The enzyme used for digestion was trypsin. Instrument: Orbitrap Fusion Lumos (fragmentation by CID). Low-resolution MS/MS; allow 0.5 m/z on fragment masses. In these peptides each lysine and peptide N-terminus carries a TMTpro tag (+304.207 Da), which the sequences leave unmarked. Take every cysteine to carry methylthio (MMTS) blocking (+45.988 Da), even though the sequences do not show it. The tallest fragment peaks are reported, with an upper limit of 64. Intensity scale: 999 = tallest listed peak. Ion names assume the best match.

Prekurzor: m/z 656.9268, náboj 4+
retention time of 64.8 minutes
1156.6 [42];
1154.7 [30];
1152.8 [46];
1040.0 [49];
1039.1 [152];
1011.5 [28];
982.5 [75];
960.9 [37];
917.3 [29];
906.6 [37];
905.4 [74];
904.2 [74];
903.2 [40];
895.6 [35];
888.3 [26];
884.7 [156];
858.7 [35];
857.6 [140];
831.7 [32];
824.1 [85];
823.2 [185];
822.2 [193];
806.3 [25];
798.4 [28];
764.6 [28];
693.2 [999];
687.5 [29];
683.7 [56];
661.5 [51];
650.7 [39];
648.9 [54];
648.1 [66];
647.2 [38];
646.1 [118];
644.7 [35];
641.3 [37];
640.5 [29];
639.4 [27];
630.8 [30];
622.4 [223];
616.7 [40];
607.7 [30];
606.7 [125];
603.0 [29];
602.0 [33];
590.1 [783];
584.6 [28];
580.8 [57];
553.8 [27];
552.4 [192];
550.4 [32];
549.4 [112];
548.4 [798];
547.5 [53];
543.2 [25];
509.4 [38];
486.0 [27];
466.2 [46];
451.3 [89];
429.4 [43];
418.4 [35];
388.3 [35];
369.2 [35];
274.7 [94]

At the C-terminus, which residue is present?
It is lysine (K).

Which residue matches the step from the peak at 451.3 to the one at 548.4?
The step is 97.1; proline (P) has residue mass 97.1 and matches it.

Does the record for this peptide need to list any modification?
No modifications to list.

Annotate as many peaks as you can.
y1: 451.3
y2: 548.4
y2^2+: 274.7
y3: 661.5
y5: 857.6
y6^2+: 486.0
y10^2+: 888.3
b6^3+: 552.4
b7^2+: 884.7
b7^3+: 590.1
b8^3+: 622.4
b10^2+: 1039.1
b10^3+: 693.2
y9-18^2+: 822.2
y2 iso1: 549.4
y5 iso1: 858.7

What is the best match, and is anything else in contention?
KLNKEELPVIPK
Confidence: confident

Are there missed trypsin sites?
2 (after K1 and K4).

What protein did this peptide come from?
Coiled-coil domain-containing protein 86 (CCDC86, Q9H6F5), residues 226 to 237.

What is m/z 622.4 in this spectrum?
That's b8^3+ at m/z 622.4, in other words the first 8 residues (KLNKEELP), charge 3+.

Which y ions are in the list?
y1, y2, y3, y5, y6 and y10.